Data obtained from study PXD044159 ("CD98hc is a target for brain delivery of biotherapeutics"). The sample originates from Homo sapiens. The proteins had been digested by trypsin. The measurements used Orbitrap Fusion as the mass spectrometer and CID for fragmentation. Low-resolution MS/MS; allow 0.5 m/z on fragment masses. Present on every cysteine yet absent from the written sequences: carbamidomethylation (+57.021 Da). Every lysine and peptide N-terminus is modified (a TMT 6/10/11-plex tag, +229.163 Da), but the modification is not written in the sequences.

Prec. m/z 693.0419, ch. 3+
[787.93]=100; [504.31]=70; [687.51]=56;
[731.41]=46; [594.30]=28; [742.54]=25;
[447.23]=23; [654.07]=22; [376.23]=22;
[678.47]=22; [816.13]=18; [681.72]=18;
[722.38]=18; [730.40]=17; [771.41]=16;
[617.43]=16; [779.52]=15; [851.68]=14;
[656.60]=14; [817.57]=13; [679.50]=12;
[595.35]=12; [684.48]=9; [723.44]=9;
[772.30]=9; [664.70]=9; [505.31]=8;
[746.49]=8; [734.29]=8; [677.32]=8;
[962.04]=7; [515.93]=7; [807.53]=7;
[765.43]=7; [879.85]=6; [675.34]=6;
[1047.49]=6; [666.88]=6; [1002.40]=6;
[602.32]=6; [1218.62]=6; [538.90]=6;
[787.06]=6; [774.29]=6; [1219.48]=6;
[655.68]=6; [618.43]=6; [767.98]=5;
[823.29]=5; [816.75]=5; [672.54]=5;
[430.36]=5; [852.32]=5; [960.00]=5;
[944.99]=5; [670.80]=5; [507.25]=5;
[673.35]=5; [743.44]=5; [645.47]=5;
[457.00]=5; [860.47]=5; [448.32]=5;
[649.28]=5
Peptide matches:
#1 VDLVDFEGNHQFAK [0.99]
Molecular formula: C89[13C]8H147N21[15N]2O27
Calculated monoisotopic mass: 2076.1046 Da
Intensity explained: 32%
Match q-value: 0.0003
Source protein: Ficolin-1 (FCN1, O00602)
Location: 206-219
Taxon: Homo sapiens
Order not fixed by the main ion series: V1-D2, L3-D5, F6-E7, G8-N9
Fragment ions: 376.23 is y1, 447.23 is y2, 594.30 is y3, 722.38 is y4, 654.07 is y9^2, 817.57 is y12^2, 771.41 is b5, 1047.49 is b7, 1218.62 is b9, 678.47 is b10^2, 742.54 is b11^2, 816.13 is b12^2, 851.68 is b13^2, 448.32 is y2 M+1, 595.35 is y3 M+1, 723.44 is y4 M+1, 772.30 is b5 M+1, 1219.48 is b9 M+1